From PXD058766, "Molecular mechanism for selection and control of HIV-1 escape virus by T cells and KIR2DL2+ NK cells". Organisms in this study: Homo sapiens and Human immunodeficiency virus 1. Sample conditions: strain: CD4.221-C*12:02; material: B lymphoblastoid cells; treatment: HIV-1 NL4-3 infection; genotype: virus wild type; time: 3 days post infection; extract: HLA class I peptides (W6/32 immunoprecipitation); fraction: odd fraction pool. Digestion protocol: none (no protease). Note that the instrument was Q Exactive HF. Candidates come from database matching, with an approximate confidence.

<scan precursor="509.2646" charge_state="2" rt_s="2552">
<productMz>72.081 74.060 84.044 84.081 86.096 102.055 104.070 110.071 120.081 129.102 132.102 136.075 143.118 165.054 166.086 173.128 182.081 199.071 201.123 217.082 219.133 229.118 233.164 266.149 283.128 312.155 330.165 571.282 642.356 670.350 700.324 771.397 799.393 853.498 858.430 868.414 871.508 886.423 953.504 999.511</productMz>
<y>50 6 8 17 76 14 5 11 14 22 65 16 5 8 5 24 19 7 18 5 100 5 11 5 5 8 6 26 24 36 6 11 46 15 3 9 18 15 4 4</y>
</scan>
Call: VARDEVESL
ID confidence: 0.98
Runners-up: nothing close
Calculated monoisotopic mass: 1016.5138 Da | Mass error: +0.8 ppm | Taxon: Homo sapiens | Residues the ladder does not order: V1-E5
Ion assignments: [(72.081, "Imm-V"), (84.044, "Imm-E-H2O"), (86.096, "Imm-L/I"), (102.055, "Imm-E"), (132.102, "y1"), (143.118, "a2"), (199.071, "int. ES-H2O"), (201.123, "y2-H2O"), (217.082, "int. ES"), (219.133, "y2"), (229.118, "int. EV"), (330.165, "y3-H2O"), (571.282, "b5"), (642.356, "a6"), (670.350, "b6"), (771.397, "a7"), (799.393, "b7"), (858.430, "a8"), (868.414, "b8-H2O"), (886.423, "b8")]